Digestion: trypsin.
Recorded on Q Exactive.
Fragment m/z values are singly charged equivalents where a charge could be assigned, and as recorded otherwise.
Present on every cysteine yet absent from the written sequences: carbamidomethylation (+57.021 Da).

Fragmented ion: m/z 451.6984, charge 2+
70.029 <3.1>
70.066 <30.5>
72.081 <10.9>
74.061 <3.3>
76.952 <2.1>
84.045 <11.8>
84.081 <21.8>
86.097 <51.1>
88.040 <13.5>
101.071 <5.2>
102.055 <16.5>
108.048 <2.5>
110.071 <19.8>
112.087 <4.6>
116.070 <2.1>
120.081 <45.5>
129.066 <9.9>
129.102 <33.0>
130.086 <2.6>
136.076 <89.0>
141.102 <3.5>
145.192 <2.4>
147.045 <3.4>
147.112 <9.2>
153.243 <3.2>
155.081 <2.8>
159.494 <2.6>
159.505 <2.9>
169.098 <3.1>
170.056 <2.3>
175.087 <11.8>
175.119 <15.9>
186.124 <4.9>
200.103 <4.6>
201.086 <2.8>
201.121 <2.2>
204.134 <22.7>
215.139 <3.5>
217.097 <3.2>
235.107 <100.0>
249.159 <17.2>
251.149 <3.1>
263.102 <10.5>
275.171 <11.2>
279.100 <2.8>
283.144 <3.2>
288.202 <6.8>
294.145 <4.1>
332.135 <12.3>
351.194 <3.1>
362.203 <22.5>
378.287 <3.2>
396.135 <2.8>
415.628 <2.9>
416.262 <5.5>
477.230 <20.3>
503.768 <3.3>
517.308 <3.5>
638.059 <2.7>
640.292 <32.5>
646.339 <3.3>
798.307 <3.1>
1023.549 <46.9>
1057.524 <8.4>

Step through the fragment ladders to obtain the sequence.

Precursor m/z 451.6984 at 2+ works out to 901.382 Da neutral mass.

The y ions, taken from the C-terminus, build up from water plus a proton (19.018):
y1 147.112: +128.094 = K
y2 204.134: +57.022 = G
y3 275.171: +71.037 = A
y4 362.203: +87.032 = S
y5 477.230: +115.027 = D
y6 640.292: +163.062 = Y
MH+ minus the last y ion: 262.10 = maybe D + F, or M + M; order not shown

So far the sequence reads <262.10>YDSAGK, with masses in place of the unread parts.

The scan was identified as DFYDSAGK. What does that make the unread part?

262.10 = DF (calculated 262.095)
Calculated mass 901.382 Da; observed 901.382 Da.

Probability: 99%
Labelled peaks: 84.08 immonium K-NH3 | 88.04 a1 | 101.07 internal AG-CO | 120.08 immonium F | 129.07 internal AG | 129.10 y1-H2O | 130.09 y1-NH3 | 136.08 immonium Y | 147.11 y1 | 186.12 y2-H2O | 204.13 y2 | 235.11 a2 | 263.10 b2 | 275.17 y3 | 362.20 y4 | 477.23 y5 | 640.29 y6